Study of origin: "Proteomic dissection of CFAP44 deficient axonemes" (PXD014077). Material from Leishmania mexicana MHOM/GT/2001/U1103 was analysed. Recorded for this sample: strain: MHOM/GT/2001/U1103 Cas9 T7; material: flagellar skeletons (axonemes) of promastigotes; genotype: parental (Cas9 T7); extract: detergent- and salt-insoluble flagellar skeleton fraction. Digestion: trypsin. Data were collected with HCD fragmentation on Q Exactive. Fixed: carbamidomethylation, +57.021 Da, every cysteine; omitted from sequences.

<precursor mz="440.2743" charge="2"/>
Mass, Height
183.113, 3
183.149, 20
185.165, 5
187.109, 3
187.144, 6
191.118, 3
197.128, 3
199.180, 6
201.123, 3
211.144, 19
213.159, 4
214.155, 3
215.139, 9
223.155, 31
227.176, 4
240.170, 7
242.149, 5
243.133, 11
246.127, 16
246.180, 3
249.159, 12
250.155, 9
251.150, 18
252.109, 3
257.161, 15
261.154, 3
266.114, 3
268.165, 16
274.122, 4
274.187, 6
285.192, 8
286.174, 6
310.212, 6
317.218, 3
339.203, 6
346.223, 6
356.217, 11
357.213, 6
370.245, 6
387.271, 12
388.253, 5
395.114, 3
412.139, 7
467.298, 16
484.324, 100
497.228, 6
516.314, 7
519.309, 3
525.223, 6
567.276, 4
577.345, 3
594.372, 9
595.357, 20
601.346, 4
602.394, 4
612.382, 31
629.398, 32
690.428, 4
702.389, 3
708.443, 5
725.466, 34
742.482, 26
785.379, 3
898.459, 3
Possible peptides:
1. GPLQPLVR, 0.99
Modified residues: none
Calculated monoisotopic mass: 878.5338 Da
Error: +0.3 ppm
Matched intensity: 52%
Bond coverage: 5 of 7
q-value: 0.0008
Order not fixed by the main ion series: G1-P2, V7-R8
Annotated peaks: y4 (484.324), y6 (725.466), y5 (612.382), int(PL-CO) (183.149), y5-NH3 (595.357), int(PL) (211.144), y4-NH3 (467.298), b3 (268.165), y2-NH3 (257.161), y3 (387.271), b3-H2O (250.155), a3 (240.170), y3-NH3 (370.245), y2 (274.187), int(PLQ) (339.203), int(PLV) (310.212), int(LV-CO) (185.165), y6-NH3 (708.443), int(LQ) (242.149), int(LV) (213.159), int(LQ-CO) (214.155)